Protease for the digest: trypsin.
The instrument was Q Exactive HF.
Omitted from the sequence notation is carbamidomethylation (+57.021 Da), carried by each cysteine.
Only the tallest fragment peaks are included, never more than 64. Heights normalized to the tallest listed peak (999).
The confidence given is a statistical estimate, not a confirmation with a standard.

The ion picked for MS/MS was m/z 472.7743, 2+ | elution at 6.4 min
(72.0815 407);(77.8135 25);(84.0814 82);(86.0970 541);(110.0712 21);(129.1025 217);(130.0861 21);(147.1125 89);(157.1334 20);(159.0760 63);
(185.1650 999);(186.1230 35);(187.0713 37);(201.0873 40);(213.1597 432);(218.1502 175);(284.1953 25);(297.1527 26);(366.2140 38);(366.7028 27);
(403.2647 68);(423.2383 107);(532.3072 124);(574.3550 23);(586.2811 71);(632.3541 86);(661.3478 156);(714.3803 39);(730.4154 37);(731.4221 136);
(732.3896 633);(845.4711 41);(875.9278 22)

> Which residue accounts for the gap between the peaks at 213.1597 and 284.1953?
The spacing of 71.0356 matches alanine (A), whose residue mass is 71.0371.

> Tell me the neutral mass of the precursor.
Take the m/z, subtract 1.00728, multiply what remains by 2, and you get 943.534 Da.

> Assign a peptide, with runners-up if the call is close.
1. VLAEEGKAK 99%

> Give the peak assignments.
72.0815 [imm. V]; 84.0814 [imm. K-17]; 86.0970 [imm. L/I]; 129.1025 [y1-18]; 130.0861 [y1-17]; 147.1125 [y1]; 159.0760 [internal EG-28]; 185.1650 [a2]; 186.1230 [internal GK]; 187.0713 [internal EG]; 201.0873 [internal AE]; 213.1597 [b2]; 218.1502 [y2]; 284.1953 [b3]; 366.7028 [y7^2+]; 403.2647 [y4]; 423.2383 [y8^2+]; 532.3072 [y5]; 661.3478 [y6]; 714.3803 [y7-18]; 732.3896 [y7]; 845.4711 [y8]

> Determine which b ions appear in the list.
b2 and b3.